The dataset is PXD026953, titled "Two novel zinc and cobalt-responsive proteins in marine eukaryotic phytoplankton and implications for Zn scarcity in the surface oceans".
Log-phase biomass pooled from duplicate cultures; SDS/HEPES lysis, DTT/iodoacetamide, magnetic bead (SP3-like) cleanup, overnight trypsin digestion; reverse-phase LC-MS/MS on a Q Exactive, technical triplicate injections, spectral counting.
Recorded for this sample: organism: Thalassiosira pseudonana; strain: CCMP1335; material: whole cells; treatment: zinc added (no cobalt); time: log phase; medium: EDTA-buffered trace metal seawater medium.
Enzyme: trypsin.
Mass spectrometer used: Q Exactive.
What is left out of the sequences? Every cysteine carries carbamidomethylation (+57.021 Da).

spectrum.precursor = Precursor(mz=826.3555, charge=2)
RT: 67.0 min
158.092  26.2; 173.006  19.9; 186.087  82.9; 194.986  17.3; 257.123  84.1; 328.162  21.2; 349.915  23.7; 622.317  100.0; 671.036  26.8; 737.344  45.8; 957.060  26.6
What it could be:
  NAAADDEEVDPSQYK [90%]
PTMs: none
Chemical formula: C68H102N18O30
Theoretical neutral mass: 1650.7009 Da
Precursor mass error: -2.7 ppm
Cleavages seen: 5 of 14
From protein: Lysine--tRNA ligase (THAPSDRAFT_29232, B8C7D6)
Order not fixed by the main ion series: N1-A2, D5-V9, P11-K15
Assigned peaks: 158.092 is a2, 186.087 is b2, 257.123 is b3, 328.162 is b4, 622.317 is y5, 737.344 is y6